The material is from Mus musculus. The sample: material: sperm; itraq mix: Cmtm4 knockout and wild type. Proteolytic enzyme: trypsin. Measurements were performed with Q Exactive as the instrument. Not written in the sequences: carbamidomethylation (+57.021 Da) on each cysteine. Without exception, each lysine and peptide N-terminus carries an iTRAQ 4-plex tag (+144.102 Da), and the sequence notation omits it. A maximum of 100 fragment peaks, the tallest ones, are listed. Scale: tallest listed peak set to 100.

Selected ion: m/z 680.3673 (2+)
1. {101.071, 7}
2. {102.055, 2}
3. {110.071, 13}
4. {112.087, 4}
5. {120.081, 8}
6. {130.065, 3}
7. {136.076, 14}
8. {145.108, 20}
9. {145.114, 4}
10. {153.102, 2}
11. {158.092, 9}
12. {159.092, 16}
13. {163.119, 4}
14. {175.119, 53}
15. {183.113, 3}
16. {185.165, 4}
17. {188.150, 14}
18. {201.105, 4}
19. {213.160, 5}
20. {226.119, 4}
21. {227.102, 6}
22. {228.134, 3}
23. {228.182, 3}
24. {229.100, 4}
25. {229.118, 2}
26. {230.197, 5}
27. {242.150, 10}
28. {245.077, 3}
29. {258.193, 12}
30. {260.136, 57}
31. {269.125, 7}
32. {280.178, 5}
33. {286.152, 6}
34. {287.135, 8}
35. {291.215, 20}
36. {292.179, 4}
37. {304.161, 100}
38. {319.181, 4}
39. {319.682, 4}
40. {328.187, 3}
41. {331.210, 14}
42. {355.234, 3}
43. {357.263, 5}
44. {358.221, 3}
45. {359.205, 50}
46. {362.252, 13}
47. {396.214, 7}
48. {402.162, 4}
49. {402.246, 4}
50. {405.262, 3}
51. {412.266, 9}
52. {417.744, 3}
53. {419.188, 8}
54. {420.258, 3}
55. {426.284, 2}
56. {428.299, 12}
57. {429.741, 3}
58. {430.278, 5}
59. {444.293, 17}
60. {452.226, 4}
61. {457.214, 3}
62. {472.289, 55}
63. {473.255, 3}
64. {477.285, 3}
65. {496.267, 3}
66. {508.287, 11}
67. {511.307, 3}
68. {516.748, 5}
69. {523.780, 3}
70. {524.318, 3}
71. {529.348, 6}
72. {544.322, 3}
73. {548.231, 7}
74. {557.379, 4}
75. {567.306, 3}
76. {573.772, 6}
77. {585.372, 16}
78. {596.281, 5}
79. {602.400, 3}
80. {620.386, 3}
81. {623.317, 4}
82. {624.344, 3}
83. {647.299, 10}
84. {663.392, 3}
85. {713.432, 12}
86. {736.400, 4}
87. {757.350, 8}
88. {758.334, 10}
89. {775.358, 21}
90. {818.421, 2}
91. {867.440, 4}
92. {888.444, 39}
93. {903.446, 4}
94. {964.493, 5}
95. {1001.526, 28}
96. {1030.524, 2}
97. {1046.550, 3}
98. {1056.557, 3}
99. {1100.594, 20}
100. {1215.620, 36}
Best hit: DVLLQVEDER
Chance of being right: 99%
Monoisotopic mass: 1358.7163 Da
Precursor error: +2.7 ppm
Intensity explained: 62%
Bond coverage: 9 of 9
Source protein: Myosin-9 (Myh9, Q8VDD5)
Fragment matches: 175.119 -> y1 +R | 304.161 -> y2 +E | 419.188 -> y3 +D | 548.231 -> y4 +E | 647.299 -> y5 +V | 775.358 -> y6 +Q | 888.444 -> y7 +L | 1001.526 -> y8 +L | 1100.594 -> y9 +V | 260.136 -> b1 +D | 359.205 -> b2 +V | 472.289 -> b3 +L | 585.372 -> b4 +L | 713.432 -> b5 +Q | 158.092 -> y1-NH3 | 286.152 -> y2-H2O | 287.135 -> y2-NH3 | 402.162 -> y3-NH3 | 757.350 -> y6-H2O | 758.334 -> y6-NH3 | 331.210 -> a2 | 444.293 -> a3 | 557.379 -> a4 | 185.165 -> int VL-CO | 213.160 -> int VL | 228.134 -> int QV | 229.118 -> int VE | 242.150 -> int LQ | 245.077 -> int ED | 355.234 -> int LLQ | 101.071 -> imm(Q) | 102.055 -> imm(E) | 112.087 -> imm(R-NH3) | 145.108 -> intact tag